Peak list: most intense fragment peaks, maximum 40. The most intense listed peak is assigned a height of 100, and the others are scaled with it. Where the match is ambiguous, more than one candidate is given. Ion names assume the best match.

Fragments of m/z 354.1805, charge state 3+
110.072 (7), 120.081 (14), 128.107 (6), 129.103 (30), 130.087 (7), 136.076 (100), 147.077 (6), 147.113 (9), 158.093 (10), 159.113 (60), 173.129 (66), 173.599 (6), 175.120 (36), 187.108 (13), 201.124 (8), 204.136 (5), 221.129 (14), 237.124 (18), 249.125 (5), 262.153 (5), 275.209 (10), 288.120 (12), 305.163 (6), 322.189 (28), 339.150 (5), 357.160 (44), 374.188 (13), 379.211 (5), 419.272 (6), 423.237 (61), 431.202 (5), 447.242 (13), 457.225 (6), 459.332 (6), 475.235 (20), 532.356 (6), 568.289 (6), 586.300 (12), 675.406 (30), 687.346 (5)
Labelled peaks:
* 175.120 = y1
* 586.300 = y5
* 687.346 = y6
* 374.188 = b3
* 475.235 = b4
* 158.093 = y1-NH3
* 249.125 = y4-H2O 2+
* 568.289 = y5-H2O
* 357.160 = b3-NH3
* 457.225 = b4-H2O
* 447.242 = a4
Potential peptides:
1) KMNTANPER (90%)
Calculated monoisotopic mass: 1059.5131 Da | Precursor mass error: +6.2 ppm | Intensity explained: 23% | Cleavages seen: 3 of 8 | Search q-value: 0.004

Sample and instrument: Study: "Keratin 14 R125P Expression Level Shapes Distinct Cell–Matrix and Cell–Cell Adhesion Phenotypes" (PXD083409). Species: Homo sapiens. Recorded for this sample: material: integrin adhesion complexes from keratinocytes; time: 72 h culture; extract: DTBP-crosslinked integrin adhesion complex isolation, in-gel trypsin digestion. Proteins were cut into peptides with trypsin. Spectra were acquired on Q Exactive HF.